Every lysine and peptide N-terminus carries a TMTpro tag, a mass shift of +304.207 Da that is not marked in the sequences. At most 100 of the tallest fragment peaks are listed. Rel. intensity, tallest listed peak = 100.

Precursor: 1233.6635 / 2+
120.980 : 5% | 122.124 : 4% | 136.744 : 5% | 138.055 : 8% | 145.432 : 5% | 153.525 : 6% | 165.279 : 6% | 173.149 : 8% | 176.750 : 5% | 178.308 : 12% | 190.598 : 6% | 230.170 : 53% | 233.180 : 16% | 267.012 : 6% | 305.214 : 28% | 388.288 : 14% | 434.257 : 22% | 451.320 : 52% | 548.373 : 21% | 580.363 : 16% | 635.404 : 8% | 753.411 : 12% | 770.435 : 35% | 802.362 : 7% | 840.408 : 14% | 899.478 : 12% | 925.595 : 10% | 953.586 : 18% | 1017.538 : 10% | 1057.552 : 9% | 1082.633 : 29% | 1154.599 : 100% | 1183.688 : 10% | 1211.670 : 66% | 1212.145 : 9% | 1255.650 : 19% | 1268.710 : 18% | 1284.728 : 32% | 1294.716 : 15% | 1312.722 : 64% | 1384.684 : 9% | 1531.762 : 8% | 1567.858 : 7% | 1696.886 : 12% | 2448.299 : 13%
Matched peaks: tag ion at 305.214 | b1 at 434.257 | y1 at 451.320 | y2 at 580.363 | y3-NH3 at 753.411 | y3 at 770.435 | y4 at 899.478 | a3 at 925.595 | b3 at 953.586 | y6 at 1057.552 | b4 at 1082.633 | y7 at 1154.599 | b5 at 1211.670 | y8 at 1255.650 | a6 at 1284.728 | b6-H2O at 1294.716 | b6 at 1312.722 | y9 at 1384.684 | b10 at 1696.886
Best match: ESKEETPGTEW(kyn)EK
How sure: strong, 90%
Other contenders: n/a
Modified residues: oxidation to kynurenine on W11
Elemental formula: C89[13C]21H175N19[15N]6O37
Calculated mass: 2465.3107 Da
Precursor mass error: +0.7 ppm
Matched intensity: 66%
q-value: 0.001
Neutral mass: 2465.312 Da
Order not fixed by the main ion series: S2-K3, G8-T9

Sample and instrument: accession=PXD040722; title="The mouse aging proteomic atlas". Sample: Mus musculus. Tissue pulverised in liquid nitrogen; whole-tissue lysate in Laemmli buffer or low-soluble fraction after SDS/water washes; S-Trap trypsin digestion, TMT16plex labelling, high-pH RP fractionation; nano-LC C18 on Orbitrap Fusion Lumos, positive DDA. Sample conditions: strain: C57BL/6J; genotype: wild type; mixed in run: ages 6, 15, 24 and 30 months. Enzyme: trypsin. Run on Orbitrap Fusion Lumos.